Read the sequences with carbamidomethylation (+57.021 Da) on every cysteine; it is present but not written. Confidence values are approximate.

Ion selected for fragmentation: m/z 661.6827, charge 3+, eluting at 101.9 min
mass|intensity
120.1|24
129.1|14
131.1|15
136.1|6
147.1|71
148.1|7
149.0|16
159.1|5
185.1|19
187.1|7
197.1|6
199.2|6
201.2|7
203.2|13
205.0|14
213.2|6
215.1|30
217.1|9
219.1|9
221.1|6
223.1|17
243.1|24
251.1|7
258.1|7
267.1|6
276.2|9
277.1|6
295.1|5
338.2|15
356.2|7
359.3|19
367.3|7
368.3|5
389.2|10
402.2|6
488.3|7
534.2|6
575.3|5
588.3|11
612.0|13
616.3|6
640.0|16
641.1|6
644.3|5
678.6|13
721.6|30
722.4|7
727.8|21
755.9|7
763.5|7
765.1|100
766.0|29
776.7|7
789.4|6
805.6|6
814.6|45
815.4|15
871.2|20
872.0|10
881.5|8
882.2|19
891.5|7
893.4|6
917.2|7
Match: ELLVSYEEEQFKVLEK
Est. probability: 99%
Formula: C91H143N19O30; Precursor error: +0.7 ppm; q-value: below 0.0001; From protein: Ribosomal biogenesis protein LAS1L (Las1l, A2BE28); Location: 255-270; Residues whose order the peaks leave open: E1-L2
What each peak is: 147.1 (y1), 276.2 (y2), 389.2 (y3), 488.3 (y4), 616.3 (y5), 763.5 (y6), 891.5 (y7), 640.0 (y10++), 721.6 (y11++), 765.1 (y12++), 814.6 (y13++), 871.2 (y14++), 243.1 (b2), 356.2 (b3), 129.1 (y1-H2O), 258.1 (y2-H2O), 338.2 (b3-H2O), 215.1 (a2), 120.1 (imm F), 136.1 (imm Y)

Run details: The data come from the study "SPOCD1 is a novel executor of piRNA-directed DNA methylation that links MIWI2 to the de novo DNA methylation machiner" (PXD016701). Taxonomy: Mus musculus. Recorded for this sample: material: foetal testis; time: embryonic day 16.5; genotype: Spocd1 HA-tagged (Spocd1HA/+); treatment: benzonase; extract: anti-HA immunoprecipitation. The proteins were cleaved with trypsin. Instrument: Orbitrap Fusion Lumos (fragmentation by HCD). Low-resolution MS/MS; allow 0.5 m/z on fragment masses.